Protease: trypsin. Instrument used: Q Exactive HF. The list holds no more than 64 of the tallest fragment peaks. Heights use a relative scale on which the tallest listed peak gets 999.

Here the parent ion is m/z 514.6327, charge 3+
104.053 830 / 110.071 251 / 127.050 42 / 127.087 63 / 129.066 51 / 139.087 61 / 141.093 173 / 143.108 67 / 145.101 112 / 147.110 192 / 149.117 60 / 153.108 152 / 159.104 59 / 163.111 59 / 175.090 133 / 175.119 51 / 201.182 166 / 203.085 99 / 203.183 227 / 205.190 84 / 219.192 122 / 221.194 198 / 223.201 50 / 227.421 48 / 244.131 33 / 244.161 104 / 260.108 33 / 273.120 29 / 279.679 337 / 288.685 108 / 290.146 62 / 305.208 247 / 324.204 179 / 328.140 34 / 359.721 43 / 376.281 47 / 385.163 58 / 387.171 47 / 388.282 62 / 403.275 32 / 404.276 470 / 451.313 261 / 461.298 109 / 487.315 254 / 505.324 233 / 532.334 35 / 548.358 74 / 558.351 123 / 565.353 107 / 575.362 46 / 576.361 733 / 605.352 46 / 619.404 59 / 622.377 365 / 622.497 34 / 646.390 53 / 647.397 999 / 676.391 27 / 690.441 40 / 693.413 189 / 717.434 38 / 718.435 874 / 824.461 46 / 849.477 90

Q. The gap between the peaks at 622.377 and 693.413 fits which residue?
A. The spacing comes out at 71.036. That corresponds to alanine (A), residue mass 71.037.

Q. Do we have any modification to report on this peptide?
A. Reportable modification: yes; an iTRAQ 8-plex tag on the N-terminus and an iTRAQ 8-plex tag on K10.

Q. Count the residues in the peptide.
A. It contains 10 residues.

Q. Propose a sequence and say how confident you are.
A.
#1 [iTRAQ8plex]-VTAAAMAGNK[iTRAQ8plex] (99%)

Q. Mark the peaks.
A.
451.313: y1+
565.353: y2+
622.377: y3+
693.413: y4+
824.461: y5+
404.276: b1+
505.324: b2+
576.361: b3+
647.397: b4+
718.435: b5+
849.477: b6+
605.352: y3-NH3+
676.391: y4-NH3+
487.315: b2-H2O+
558.351: b3-H2O+
376.281: a1+
619.404: a4+
690.441: a5+
129.066: internal AG
175.090: internal AM-CO
203.085: internal AM
104.053: imm. M
305.208: intact tag

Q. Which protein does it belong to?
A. Nucleoprotein TPR (TPR, A0A452EKT5), residues 1755 to 1764 (other genes whose proteins hold it: 1).

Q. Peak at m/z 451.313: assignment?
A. At m/z 451.313 the ion is y1+, which denotes the last residue (K), charge 1+.

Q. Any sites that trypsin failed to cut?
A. Missed sites: 0.

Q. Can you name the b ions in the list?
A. b1, b2, b3, b4, b5 and b6.